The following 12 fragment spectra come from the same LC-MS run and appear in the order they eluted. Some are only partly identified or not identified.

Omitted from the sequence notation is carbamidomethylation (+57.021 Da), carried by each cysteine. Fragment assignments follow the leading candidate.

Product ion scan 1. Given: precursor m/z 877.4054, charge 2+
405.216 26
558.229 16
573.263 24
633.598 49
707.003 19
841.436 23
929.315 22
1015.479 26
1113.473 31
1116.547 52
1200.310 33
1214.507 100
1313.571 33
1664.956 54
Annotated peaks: y9 at 1113.473, y10 at 1214.507, y11 at 1313.571, y5-H3PO4 at 573.263, y9-H3PO4 at 1015.479, y10-H3PO4 at 1116.547
Rank 1: ELPTVTTNVQNS[Phospho]QDK
Posterior probability: 85%
Other contenders: none found
Explained intensity: 52%
Precursor neutral mass: 1752.796 Da

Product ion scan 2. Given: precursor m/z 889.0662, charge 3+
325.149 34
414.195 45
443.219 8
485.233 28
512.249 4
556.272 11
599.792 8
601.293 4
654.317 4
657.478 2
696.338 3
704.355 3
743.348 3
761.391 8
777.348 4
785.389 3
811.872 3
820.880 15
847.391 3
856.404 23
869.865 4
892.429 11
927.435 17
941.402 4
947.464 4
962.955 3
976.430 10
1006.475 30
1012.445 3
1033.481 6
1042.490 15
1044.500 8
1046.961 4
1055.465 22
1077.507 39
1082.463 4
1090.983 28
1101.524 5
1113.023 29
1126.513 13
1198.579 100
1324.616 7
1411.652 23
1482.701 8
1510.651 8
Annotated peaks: y7 at 704.355, y8 at 761.391, y10 at 947.464, y11 at 1044.500, y12 at 1101.524, y13 at 1198.579, y13++ at 599.792, y19++ at 869.865, y22++ at 976.430, y24++ at 1055.465, y25++ at 1090.983, y26++ at 1126.513, b5 at 414.195, b6 at 485.233, b7 at 556.272, b10 at 785.389, b11 at 856.404, b12 at 927.435, y15-H3PO4 at 1324.616, y16-H3PO4 at 1411.652, y17-H3PO4 at 1482.701, y19-H3PO4++ at 820.880, y23-H3PO4++ at 962.955, y24-H3PO4++ at 1006.475, y24-NH3++ at 1046.961, y25-NH3++ at 1082.463, y26-H3PO4++ at 1077.507, y27-H3PO4++ at 1113.023, b4-H2O at 325.149, b9-H2O at 696.338
Rank 1: [Acetyl]-AASAAAASAAAASAASGS[Phospho]PGPGEGSAGGEKR
Posterior probability: 90%
Other contenders: [Acetyl]-AASAAAASAAAASAAS[Phospho]GSPGPGEGSAGGEKR [10%]
Positional isomers that this scan does not fully resolve.
Explained intensity: 87%
Precursor neutral mass: 2664.177 Da

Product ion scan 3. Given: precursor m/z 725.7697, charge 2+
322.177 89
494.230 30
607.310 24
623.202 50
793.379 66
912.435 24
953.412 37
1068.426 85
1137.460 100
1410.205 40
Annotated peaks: y4 at 494.230, y5 at 607.310, y7 at 793.379, y8 at 953.412, y9 at 1068.426, y10-H3PO4 at 1137.460
Rank 1: SQS[Phospho]DCGELGDFR
Posterior probability: 85%
Other contenders: S[Phospho]QSDCGELGDFR [10%]
Positional isomers that this scan does not fully resolve.
Explained intensity: 63%
Precursor neutral mass: 1449.525 Da

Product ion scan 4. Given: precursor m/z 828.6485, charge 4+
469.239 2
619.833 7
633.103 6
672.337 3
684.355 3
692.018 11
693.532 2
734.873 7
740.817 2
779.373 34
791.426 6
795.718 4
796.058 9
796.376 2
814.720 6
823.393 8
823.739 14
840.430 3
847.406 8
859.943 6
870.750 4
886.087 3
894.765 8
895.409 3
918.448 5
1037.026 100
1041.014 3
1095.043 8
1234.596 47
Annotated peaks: y6 at 672.337, y8 at 840.430, y11++ at 619.833, y12++ at 684.355, y13++ at 734.873, y14++ at 791.426, y15++ at 859.943, y18++ at 1037.026, y8-NH3 at 823.393
Rank 1: VT[Phospho]TAAAAAATSQDPEQHLTELREPAPGTNQR
Posterior probability: 25%
Other contenders: VTTAAAAAATS[Phospho]QDPEQHLTELREPAPGTNQR [25%]; VTT[Phospho]AAAAAATSQDPEQHLTELREPAPGTNQR [25%]; VTTAAAAAAT[Phospho]SQDPEQHLTELREPAPGTNQR [15%]
Positional isomers that this scan does not fully resolve.
Precursor neutral mass: 3310.565 Da

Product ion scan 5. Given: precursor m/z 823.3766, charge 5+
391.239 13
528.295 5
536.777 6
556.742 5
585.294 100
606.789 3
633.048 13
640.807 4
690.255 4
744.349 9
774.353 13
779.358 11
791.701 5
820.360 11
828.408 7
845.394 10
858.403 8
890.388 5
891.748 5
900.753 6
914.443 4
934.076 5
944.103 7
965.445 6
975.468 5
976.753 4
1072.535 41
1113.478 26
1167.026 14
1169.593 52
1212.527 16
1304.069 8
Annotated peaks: y3 at 391.239, y4 at 528.295, y6 at 828.408, y7 at 975.468, y8 at 1072.535, y8++ at 536.777, y9 at 1169.593, y9++ at 585.294, y10-H2O++ at 640.807, b10-NH3 at 1113.478, b10-H2O++ at 556.742, b11-NH3 at 1212.527, internal PPFYHH at 779.358
Rank 1: QIAQSKEDDDVIVNKPHVS[Phospho]DEEEEEPPFYHHPFK
Posterior probability: 50%
Other contenders: QIAQS[Phospho]KEDDDVIVNKPHVSDEEEEEPPFYHHPFK [10%]
Positional isomers that this scan does not fully resolve.
Precursor neutral mass: 4111.847 Da

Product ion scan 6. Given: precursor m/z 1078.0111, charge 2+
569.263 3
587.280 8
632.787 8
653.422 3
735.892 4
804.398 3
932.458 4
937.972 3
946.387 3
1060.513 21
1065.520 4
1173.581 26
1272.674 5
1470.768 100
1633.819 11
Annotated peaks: y7 at 804.398, y8 at 932.458, y9 at 1060.513, y10 at 1173.581, y11 at 1272.674, y13 at 1470.768, y13++ at 735.892, y14 at 1633.819, y17++ at 937.972, b6-H3PO4 at 587.280
Rank 1: LS[Phospho]PGSYPTVIQQQNATSQR
Posterior probability: 90%
Other contenders: none found
Explained intensity: 90%
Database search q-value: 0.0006
Precursor neutral mass: 2154.008 Da

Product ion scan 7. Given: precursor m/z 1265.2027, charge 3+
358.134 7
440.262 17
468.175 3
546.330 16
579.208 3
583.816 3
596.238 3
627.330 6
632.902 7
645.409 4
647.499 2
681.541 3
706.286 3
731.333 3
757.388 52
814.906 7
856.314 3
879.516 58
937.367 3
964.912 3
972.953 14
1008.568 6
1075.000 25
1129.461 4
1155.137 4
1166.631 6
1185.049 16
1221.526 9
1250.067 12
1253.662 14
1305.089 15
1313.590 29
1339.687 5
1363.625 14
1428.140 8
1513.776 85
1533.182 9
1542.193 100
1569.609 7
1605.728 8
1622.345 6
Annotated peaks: y5 at 546.330, y6 at 645.409, y8 at 879.516, y8++ at 440.262, y9 at 1008.568, y11 at 1166.631, y11++ at 583.816, y12 at 1253.662, y12++ at 627.330, y14 at 1513.776, y14++ at 757.388, y15++ at 814.906, y19++ at 972.953, y21++ at 1075.000, y23++ at 1185.049, y25++ at 1313.590, y30++ at 1605.728, y25-NH3++ at 1305.089, y29-NH3++ at 1533.182
Rank 1: QGSGSS[Phospho]QPMEVQEGYGFGSGDDPYSSAEPHVSGVKR
Posterior probability: 45%
Other contenders: QGS[Phospho]GSSQPMEVQEGYGFGSGDDPYSSAEPHVSGVKR [25%]; QGSGS[Phospho]SQPMEVQEGYGFGSGDDPYSSAEPHVSGVKR [20%]
Positional isomers that this scan does not fully resolve.
Precursor neutral mass: 3792.586 Da

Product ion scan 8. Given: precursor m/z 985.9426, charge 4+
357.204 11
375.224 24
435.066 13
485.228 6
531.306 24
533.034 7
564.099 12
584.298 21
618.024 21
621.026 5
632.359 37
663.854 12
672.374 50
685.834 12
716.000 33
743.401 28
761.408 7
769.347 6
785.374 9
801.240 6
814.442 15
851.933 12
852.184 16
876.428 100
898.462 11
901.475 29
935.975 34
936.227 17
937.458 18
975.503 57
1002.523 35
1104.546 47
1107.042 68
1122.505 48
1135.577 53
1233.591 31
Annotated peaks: y3 at 375.224, y5 at 531.306, y6 at 632.359, y7 at 761.408, y8 at 876.428, y9 at 975.503, y10 at 1104.546, y11 at 1233.591, b5 at 485.228, b6 at 584.298, b8 at 785.374, b9 at 898.462, y7-H2O at 743.401, y20-H3PO4++ at 1122.505
Rank 1: VQGEAVSNIQENTQTPTVQEES[Phospho]EEEEVDETGVEVK
Posterior probability: 50%
Other contenders: VQGEAVSNIQENTQTPT[Phospho]VQEESEEEEVDETGVEVK [25%]; VQGEAVSNIQENTQT[Phospho]PTVQEESEEEEVDETGVEVK [10%]
Positional isomers that this scan does not fully resolve.
Precursor neutral mass: 3939.741 Da

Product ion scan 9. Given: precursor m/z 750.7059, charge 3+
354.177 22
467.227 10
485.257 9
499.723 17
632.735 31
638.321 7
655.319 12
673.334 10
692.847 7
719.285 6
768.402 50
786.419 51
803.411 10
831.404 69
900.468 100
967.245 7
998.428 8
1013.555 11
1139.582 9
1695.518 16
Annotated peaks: y8 at 998.428, y8++ at 499.723, b4 at 485.257, b6 at 673.334, b7 at 786.419, b10 at 1139.582, y7-H3PO4 at 803.411, y8-H3PO4 at 900.468, y9-H3PO4 at 1013.555, b6-H2O at 655.319, b7-H2O at 768.402, internal PQQ at 354.177
Rank 1: FSHLTSLPQQLPS[Phospho]QQLMSK
Posterior probability: 50%
Other contenders: FSHLTSLPQQLPSQQLMS[Phospho]K [40%]
Positional isomers that this scan does not fully resolve.
Precursor neutral mass: 2249.096 Da

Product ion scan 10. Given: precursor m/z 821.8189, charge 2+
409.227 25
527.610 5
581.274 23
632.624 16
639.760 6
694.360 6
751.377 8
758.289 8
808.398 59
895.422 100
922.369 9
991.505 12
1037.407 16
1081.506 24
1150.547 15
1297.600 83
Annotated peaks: y3 at 409.227, y5 at 581.274, y6 at 694.360, y7 at 751.377, y8 at 808.398, y9 at 895.422, y10 at 1081.506, y11-H3PO4 at 1150.547, y12-H3PO4 at 1297.600
Rank 1: SCFS[Phospho]WSGGLGDFSR
Posterior probability: 95%
Other contenders: none found
Explained intensity: 83%
Precursor neutral mass: 1641.623 Da

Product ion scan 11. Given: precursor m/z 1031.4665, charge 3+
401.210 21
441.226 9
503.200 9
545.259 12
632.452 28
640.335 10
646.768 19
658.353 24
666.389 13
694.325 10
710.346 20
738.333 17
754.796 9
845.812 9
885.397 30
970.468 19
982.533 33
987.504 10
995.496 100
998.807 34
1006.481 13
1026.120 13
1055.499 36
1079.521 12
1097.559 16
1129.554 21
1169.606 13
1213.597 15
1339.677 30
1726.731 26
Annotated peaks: y3 at 401.210, y5 at 545.259, y6 at 658.353, y11++ at 646.768, y13++ at 754.796, b7 at 738.333, b8 at 885.397, b10 at 1097.559, y6-H2O at 640.335, y9-H3PO4 at 970.468, y20-H3PO4++ at 1055.499, b10-H2O at 1079.521, precursor-H3PO4+++ at 998.807
Rank 1: DSLLDGHFVLATLSDTDSHS[Phospho]QDLGSPER
Posterior probability: 40%
Other contenders: DSLLDGHFVLATLSDTDS[Phospho]HSQDLGSPER [25%]; DSLLDGHFVLATLSDTDSHSQDLGS[Phospho]PER [10%]; DSLLDGHFVLATLSDT[Phospho]DSHSQDLGSPER [10%]
Positional isomers that this scan does not fully resolve.
Precursor neutral mass: 3091.378 Da

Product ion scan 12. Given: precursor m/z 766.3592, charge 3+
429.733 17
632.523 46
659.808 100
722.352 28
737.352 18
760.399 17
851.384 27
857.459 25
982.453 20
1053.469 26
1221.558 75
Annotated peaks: y6 at 722.352, y7 at 851.384, y9 at 1053.469, y11 at 1221.558, y12++ at 659.808
Rank 1: VTSGPSLGS[Phospho]LPPAAMESMESLR
Posterior probability: 20%
Other contenders: VTSGPS[Phospho]LGSLPPAAMESMESLR [15%]; VTS[Phospho]GPSLGSLPPAAMESMESLR [15%]; VT[Phospho]SGPSLGSLPPAAMESMESLR [10%]
Positional isomers that this scan does not fully resolve.
Precursor neutral mass: 2296.056 Da

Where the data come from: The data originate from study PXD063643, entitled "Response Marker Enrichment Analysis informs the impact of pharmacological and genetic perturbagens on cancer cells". Organism(s): Homo sapiens. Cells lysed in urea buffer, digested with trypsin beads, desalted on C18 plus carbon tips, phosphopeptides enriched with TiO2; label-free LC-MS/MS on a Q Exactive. Experimental condition: strain: HL-60; material: acute myeloid leukaemia cell line cells; health: acute myeloid leukaemia; treatment: cytarabine; dose: 2 µM; time: 6 h; extract: phosphopeptide enrichment (TiO2). Peptides were produced with trypsin as the protease. Mass spectrometer used: Q Exactive.